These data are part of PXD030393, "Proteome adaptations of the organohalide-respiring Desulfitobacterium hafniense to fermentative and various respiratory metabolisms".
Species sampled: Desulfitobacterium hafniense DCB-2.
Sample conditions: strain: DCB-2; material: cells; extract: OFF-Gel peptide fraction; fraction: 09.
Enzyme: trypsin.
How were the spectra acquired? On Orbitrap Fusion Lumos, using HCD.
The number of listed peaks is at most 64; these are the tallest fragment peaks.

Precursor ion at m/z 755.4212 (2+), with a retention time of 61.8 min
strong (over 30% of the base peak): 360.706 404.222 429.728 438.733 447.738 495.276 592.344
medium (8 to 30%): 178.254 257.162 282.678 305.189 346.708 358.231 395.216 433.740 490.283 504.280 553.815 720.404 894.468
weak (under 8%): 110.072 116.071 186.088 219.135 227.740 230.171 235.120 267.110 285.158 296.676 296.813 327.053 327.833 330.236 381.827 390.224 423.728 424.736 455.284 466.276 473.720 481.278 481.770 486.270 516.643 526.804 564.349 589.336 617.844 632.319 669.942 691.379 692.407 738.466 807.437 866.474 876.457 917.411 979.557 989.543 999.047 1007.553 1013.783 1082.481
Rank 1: [TMT6plex]-QPHQSSIVAGGVT
Reliability: confident, 99%
Mods: a TMT 6/10/11-plex tag on the N-terminus | Theoretical neutral mass: 1508.8150 Da | Precursor error: +8.5 ppm | Protein's organism: Desulfitobacterium hafniense | Neutral mass: 1508.828 Da
Annotated peaks:
* 438.733 = b6-H2O++
* 447.738 = b6++
* 495.276 = b7-H2O++
* 592.344 = b3
* 358.231 = b1
* 553.815 = b8++
* 504.280 = b7++
* 894.468 = b6
* 720.404 = b4
* 564.349 = a3
* 1007.553 = b7
* 866.474 = a6
* 235.120 = int(PH)
* 285.158 = int(VAGG)
* 230.171 = intact tag
* 979.557 = a7
* 617.844 = b10++
* 186.088 = int(AGG)
* 876.457 = b6-H2O
* 110.072 = Imm-H
* 589.336 = b9++
* 692.407 = a4
* 807.437 = b5
* 989.543 = b7-H2O
* 455.284 = b2
* 219.135 = y2
* 330.236 = a1